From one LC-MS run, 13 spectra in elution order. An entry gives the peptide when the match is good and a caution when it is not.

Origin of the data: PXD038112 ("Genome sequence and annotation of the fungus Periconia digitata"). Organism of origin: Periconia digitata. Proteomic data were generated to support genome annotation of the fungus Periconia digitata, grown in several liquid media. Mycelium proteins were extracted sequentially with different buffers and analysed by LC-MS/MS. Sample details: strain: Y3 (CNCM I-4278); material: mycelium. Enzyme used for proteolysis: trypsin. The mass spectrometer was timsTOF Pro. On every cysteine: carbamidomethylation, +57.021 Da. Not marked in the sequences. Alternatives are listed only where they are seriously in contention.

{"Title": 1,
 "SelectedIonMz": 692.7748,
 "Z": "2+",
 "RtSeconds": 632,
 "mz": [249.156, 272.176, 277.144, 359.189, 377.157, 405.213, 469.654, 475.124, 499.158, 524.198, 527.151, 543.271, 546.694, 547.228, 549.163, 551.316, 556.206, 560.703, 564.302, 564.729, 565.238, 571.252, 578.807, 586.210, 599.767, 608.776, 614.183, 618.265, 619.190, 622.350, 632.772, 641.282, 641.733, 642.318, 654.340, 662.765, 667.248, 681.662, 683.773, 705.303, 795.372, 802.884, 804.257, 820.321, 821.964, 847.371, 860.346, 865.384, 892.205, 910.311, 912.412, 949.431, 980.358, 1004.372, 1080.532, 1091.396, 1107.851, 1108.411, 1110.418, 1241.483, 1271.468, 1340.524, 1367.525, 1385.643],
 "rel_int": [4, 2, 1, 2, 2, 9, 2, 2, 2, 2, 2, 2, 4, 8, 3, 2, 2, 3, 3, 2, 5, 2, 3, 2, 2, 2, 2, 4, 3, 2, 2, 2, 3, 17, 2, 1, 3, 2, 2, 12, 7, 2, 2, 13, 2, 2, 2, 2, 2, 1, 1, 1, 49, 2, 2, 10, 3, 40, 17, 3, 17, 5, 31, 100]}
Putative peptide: IYQCDSADCPR, confident
Peak annotations:
| m/z | ion |
|---|---|
| 980.358 | y8 |
| 1108.411 | y9 |
| 1271.468 | y10 |
| 820.321 | y7 |
| 705.303 | y6 |
| 1091.396 | y9-17 |
| 405.213 | b3 |
| 547.228 | y4 |
| 565.238 | b4 |
| 249.156 | a2 |
| 618.265 | y5 |
| 683.773 | p-18^2 |
| 272.176 | y2 |

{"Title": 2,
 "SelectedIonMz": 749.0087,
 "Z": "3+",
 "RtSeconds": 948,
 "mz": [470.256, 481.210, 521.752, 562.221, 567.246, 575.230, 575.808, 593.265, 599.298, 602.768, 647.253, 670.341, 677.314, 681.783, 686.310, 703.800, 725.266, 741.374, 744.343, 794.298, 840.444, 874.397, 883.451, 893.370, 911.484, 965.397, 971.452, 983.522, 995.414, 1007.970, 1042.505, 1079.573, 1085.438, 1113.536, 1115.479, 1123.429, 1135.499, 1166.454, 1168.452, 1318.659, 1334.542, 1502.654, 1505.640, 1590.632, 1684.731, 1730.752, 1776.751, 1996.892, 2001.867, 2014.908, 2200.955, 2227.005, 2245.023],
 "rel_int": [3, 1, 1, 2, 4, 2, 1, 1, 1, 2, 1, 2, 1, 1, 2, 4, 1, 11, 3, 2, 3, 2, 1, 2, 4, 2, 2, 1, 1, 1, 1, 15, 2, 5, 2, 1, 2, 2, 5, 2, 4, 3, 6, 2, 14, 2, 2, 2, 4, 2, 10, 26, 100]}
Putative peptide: no reliable match

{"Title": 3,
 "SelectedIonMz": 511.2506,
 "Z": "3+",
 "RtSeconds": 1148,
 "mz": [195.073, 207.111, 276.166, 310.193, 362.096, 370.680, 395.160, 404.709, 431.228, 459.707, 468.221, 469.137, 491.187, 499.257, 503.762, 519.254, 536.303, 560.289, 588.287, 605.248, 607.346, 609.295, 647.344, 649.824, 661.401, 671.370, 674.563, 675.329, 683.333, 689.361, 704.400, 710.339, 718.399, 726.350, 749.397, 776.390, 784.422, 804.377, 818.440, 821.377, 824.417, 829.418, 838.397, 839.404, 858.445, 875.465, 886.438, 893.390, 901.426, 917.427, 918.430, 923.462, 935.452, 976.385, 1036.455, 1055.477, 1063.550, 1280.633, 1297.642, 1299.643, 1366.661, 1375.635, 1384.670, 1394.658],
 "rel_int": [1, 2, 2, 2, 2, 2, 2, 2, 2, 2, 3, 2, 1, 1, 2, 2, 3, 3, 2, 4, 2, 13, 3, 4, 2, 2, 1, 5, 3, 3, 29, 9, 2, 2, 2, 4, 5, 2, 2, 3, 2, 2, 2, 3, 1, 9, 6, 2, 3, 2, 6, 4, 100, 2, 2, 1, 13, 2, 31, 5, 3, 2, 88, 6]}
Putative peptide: FSSFKPQTYDVGR, confident
Termini: one end was not made by the enzyme
Peak annotations:
| m/z | ion |
|---|---|
| 935.452 | y8 |
| 1384.670 | y12 |
| 1297.642 | y11 |
| 1063.550 | y9 |
| 609.295 | y5 |
| 710.339 | y6 |
| 918.430 | y8-17 |
| 923.462 | b8 |
| 605.248 | PQTYD internal |
| 821.377 | y7-17 |
| 1366.661 | y12-18 |
| 468.221 | y8^2 |
| 1280.633 | y11-17 |
| 276.166 | FK internal |
| 838.397 | y7 |
| 207.111 | a2 |
| 917.427 | y8-18 |

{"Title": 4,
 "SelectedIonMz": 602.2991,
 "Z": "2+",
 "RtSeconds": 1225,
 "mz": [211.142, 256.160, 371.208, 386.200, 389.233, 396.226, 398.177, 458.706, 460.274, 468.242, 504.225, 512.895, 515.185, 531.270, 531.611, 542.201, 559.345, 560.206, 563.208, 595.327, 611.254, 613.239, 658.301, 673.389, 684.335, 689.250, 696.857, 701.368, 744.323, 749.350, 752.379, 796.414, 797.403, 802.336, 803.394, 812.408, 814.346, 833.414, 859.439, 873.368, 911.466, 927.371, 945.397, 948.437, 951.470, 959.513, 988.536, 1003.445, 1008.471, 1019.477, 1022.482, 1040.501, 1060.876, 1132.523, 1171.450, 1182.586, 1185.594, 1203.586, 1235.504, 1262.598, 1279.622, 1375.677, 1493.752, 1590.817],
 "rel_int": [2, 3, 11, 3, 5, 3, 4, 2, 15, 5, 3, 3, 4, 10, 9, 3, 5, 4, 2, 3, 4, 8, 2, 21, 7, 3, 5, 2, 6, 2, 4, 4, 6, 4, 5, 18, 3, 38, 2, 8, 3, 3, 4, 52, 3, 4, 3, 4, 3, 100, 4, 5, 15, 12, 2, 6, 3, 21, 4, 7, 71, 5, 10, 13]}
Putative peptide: ALADCNVAELK, confident
Termini: one end was not made by the enzyme
Peak annotations:
| m/z | ion |
|---|---|
| 1019.477 | y9 |
| 948.437 | y8 |
| 833.414 | y7 |
| 673.389 | y6 |
| 460.274 | y4 |
| 744.323 | b7 |
| 559.345 | y5 |
| 389.233 | y3 |
| 256.160 | b3 |
| 927.371 | b9-17 |

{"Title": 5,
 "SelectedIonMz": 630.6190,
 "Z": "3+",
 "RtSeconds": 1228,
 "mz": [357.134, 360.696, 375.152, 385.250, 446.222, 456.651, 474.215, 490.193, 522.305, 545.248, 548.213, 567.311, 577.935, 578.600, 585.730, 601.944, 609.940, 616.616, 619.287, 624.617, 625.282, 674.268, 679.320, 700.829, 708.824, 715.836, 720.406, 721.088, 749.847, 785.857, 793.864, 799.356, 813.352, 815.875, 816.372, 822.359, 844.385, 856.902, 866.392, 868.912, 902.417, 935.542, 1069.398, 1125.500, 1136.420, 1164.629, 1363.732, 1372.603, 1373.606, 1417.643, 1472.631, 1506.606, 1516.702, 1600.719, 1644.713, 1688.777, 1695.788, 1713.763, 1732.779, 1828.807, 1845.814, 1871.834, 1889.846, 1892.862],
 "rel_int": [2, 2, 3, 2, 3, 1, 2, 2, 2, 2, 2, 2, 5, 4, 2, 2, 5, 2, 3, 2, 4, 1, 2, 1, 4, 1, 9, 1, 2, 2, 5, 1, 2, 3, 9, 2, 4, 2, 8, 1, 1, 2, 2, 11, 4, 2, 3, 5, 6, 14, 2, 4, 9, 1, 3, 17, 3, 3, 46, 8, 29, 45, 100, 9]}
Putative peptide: SATDVAQTELTPTHPIR plus an iron(III) ion in place of three protons (+52.911 Da), site not determined, tentative
Peak annotations:
| m/z | ion |
|---|---|
| 1889.846 | p |
| 720.406 | y6 |
| 866.392 | y15^2 |
| 708.824 | y12^2 |
| 815.875 | y14^2 |
| 446.222 | a5 |
| 1713.763 | y15-18 |
| 375.152 | b4 |
| 545.248 | b6 |
| 357.134 | b4-18 |
| 1069.398 | b10 |
| 385.250 | y3 |
| 749.847 | y13-17^2 |
| 522.305 | y4 |
| 474.215 | b5 |
| 624.617 | p-18^3 |

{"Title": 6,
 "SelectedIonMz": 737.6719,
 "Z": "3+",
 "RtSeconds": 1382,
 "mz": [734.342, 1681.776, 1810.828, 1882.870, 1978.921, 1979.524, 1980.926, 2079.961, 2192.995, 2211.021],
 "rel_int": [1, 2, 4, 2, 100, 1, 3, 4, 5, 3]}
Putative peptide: MTPAEEGLHPTSYPWEHTK, doubtful
Peak annotations:
| m/z | ion |
|---|---|
| 1978.921 | y17 |
| 1810.828 | y15 |
| 2079.961 | y18 |
| 2211.021 | p |
| 1681.776 | y14 |

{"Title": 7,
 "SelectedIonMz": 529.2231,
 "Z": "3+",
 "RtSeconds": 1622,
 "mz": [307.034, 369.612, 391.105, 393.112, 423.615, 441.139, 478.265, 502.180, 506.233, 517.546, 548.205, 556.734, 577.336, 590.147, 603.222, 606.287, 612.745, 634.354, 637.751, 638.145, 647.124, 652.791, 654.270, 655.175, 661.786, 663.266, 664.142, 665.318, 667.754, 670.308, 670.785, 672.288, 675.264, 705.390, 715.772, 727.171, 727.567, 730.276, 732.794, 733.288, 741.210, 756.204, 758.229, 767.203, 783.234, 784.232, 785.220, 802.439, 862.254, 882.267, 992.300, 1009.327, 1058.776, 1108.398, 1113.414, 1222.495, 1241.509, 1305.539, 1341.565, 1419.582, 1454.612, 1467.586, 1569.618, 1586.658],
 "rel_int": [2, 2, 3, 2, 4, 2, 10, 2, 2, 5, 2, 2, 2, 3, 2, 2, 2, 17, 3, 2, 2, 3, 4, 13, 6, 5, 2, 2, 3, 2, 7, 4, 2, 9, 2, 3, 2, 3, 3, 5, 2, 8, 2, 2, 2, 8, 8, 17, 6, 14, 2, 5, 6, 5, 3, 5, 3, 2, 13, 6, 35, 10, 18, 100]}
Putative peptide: MNVEQEPAGVLMSK with an iron(III) ion in place of three protons (+52.911 Da); the site is not settled, fairly confident
Peak annotations:
| m/z | ion |
|---|---|
| 1454.612 | y13 |
| 802.439 | y8 |
| 634.354 | y6 |
| 478.265 | y4 |
| 705.390 | y7 |
| 670.785 | y12^2 |
| 661.786 | y12-18^2 |
| 1108.398 | b10 |
| 1009.327 | b9 |
| 1241.509 | y11 |
| 612.745 | y11-17^2 |
| 556.734 | y10^2 |
| 767.203 | b6-17 |
| 577.336 | y5 |
| 992.300 | b9-17 |

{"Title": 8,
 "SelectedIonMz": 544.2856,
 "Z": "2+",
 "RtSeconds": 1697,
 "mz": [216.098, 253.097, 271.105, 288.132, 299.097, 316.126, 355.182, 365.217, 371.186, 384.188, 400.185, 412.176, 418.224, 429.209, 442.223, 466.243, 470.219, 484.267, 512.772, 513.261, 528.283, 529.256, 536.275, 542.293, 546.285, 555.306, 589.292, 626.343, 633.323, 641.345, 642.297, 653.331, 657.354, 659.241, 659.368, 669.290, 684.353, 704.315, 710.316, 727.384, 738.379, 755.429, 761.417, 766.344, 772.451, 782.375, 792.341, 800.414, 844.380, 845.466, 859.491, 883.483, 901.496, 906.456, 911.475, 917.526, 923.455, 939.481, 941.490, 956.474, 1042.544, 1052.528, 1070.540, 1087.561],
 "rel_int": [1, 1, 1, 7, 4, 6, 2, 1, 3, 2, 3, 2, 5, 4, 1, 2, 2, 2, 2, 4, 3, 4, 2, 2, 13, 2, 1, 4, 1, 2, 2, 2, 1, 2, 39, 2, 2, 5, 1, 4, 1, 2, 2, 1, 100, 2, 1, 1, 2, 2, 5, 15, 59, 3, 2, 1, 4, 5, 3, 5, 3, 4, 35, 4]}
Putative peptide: WELLQEAAK, confident
Termini: one end was not made by the enzyme
Peak annotations:
| m/z | ion |
|---|---|
| 772.451 | y7 |
| 901.496 | y8 |
| 659.368 | y6 |
| 883.483 | y8-18 |
| 546.285 | y5 |
| 288.132 | a2 |
| 316.126 | b2 |
| 418.224 | y4 |
| 923.455 | b8-18 |
| 529.256 | y5-17 |
| 429.209 | b3 |
| 528.283 | y5-18 |
| 653.331 | b5-17 |
| 782.375 | b6-17 |
| 641.345 | y6-18 |
| 755.429 | y7-17 |
| 542.293 | b4 |
| 442.223 | LQEA internal |

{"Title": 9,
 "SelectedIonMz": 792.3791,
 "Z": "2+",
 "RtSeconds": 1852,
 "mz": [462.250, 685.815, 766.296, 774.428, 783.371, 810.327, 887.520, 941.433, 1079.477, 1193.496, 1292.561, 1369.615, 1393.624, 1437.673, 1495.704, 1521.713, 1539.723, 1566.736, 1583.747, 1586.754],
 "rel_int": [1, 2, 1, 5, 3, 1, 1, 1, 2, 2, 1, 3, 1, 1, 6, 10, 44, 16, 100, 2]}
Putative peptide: ITSVQDLGGVVDVTK, carrying an iron(III) ion in place of three protons (+52.911 Da) at an undetermined site, tentative
Peak annotations:
| m/z | ion |
|---|---|
| 1583.747 | p |
| 774.428 | y8 |
| 783.371 | p-18^2 |
| 1369.615 | y13 |
| 462.250 | y4 |
| 810.327 | b7 |
| 887.520 | y9 |

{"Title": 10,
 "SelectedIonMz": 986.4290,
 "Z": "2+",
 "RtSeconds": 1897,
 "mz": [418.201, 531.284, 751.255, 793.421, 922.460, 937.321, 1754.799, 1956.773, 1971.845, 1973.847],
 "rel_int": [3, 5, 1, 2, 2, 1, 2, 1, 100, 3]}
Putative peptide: GCSTGCQDALEYVIGGER, fairly confident
Termini: one end was not made by the enzyme
Peak annotations:
| m/z | ion |
|---|---|
| 1971.845 | p |
| 531.284 | y5 |
| 418.201 | y4 |
| 1754.799 | y16 |
| 922.460 | y8 |
| 793.421 | y7 |
| 751.255 | b7 |
| 937.321 | b9 |

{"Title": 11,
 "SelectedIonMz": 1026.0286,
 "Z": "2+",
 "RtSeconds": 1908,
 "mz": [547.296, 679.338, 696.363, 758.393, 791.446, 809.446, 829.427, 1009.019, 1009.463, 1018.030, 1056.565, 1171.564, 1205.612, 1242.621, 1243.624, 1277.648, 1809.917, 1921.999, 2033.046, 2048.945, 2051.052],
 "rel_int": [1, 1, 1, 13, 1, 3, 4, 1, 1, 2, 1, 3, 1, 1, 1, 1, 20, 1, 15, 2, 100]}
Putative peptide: QLPQQTIADNIAPNGPFAR, fairly confident
Termini: one end was not made by the enzyme
Peak annotations:
| m/z | ion |
|---|---|
| 2051.052 | p |
| 1809.917 | y17 |
| 758.393 | y7 |
| 829.427 | y8 |
| 809.446 | b7 |
| 1243.624 | y12 iso1 |
| 696.363 | b6 |
| 1205.612 | b11-17 |
| 547.296 | y5 |
| 1056.565 | y10 |
| 679.338 | b6-17 |
| 1242.621 | y12 |
| 791.446 | b7-18 |

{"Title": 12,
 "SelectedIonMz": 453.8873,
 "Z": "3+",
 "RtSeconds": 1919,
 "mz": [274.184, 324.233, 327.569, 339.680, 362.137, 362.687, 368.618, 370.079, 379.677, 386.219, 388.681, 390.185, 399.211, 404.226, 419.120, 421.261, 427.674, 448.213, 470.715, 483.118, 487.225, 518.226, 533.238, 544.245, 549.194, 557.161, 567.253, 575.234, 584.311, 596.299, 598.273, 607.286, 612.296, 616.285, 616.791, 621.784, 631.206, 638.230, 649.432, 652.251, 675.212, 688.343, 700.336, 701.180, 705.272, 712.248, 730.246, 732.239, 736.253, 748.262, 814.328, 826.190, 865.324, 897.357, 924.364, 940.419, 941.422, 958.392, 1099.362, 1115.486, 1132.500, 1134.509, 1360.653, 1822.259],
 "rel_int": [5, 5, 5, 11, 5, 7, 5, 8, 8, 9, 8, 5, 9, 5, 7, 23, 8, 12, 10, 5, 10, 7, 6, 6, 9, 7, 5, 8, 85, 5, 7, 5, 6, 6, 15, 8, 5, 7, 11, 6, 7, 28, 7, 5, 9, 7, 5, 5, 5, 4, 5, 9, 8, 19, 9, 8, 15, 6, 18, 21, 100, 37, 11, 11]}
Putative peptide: KVPILGDYFVR plus an iron(III) ion in place of three protons (+52.911 Da), site not determined, fairly confident
Peak annotations:
| m/z | ion |
|---|---|
| 1132.500 | y9 |
| 584.311 | y4 |
| 421.261 | y3 |
| 1115.486 | y9-17 |
| 448.213 | p-17^3 |
| 379.677 | b7-18^2 |
| 388.681 | b7^2 |
| 712.248 | PILGD(+52.91)Y internal |
| 518.226 | y8^2 |
| 616.285 | y10^2 |
| 274.184 | y2 |
| 607.286 | y10-18^2 |
| 404.226 | y3-17 |

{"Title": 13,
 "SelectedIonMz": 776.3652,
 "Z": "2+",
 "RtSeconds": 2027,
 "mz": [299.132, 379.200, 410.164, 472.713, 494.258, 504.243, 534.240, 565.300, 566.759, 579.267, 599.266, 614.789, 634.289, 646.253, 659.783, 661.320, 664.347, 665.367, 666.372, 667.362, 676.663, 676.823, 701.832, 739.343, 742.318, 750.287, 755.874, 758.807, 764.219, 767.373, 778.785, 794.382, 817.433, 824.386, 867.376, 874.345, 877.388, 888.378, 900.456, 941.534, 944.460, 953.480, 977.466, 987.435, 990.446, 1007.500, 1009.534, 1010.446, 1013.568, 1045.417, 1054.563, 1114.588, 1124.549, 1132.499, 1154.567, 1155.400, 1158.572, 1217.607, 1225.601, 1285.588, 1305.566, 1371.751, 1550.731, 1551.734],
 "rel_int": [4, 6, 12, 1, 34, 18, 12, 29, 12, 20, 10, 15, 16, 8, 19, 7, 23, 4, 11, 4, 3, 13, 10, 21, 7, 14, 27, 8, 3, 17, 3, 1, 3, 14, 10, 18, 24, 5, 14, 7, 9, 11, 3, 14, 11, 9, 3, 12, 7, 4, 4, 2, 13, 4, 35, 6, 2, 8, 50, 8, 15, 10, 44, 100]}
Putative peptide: YYAFDDLVAPSYK, confident
Termini: one end was not made by the enzyme
Peak annotations:
| m/z | ion |
|---|---|
| 1551.734 | p |
| 1225.601 | y11 |
| 1154.567 | y10 |
| 494.258 | y4 |
| 565.300 | y5 |
| 767.373 | p-18^2 |
| 987.435 | b8 |
| 1007.500 | y9 |
| 379.200 | y3-18 |
| 888.378 | b7 |
| 299.132 | a2 |